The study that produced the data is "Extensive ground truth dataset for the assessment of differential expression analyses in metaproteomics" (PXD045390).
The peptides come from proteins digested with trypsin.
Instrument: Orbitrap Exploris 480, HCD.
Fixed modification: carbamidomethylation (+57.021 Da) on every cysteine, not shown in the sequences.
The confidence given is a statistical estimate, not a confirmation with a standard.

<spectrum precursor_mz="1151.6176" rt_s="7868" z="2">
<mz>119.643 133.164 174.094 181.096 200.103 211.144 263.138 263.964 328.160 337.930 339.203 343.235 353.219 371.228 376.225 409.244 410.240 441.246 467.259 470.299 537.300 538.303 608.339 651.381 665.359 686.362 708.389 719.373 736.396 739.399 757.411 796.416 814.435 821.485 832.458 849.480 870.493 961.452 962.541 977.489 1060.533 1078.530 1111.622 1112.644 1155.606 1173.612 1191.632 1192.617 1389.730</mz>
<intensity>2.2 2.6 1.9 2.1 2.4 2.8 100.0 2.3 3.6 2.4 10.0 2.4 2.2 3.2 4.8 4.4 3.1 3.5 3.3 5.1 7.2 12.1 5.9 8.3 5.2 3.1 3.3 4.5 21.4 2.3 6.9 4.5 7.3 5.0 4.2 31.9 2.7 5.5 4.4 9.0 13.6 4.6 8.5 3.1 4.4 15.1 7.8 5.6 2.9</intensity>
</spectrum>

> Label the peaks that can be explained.
263.14 -> y2 | 1173.61 -> b12-H2O | 1060.53 -> b11-H2O | 538.30 -> int. PIQAGA | 339.20 -> int. PIQ | 977.49 -> b10 | 1111.62 -> y11 | 1191.63 -> b12 | 814.44 -> b9 | 757.41 -> b8 | 608.34 -> int. PTPIQA | 470.30 -> b5 | 376.23 -> y3 | 1078.53 -> b11 | 796.42 -> b9-H2O | 409.24 -> int. IPTP | 328.16 -> int. QAGA | 371.23 -> b4 | 686.36 -> b7 | 410.24 -> int. PIQA | 1389.73 -> b14 | 211.14 -> int. IP | 200.10 -> int. QA | 343.24 -> a4 | 739.40 -> b8-H2O | 353.22 -> b4-H2O

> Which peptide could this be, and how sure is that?
1. VLSAVTDAGYTIPTPIQAGAIPF: 99%

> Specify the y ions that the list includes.
y2, y3 and y11.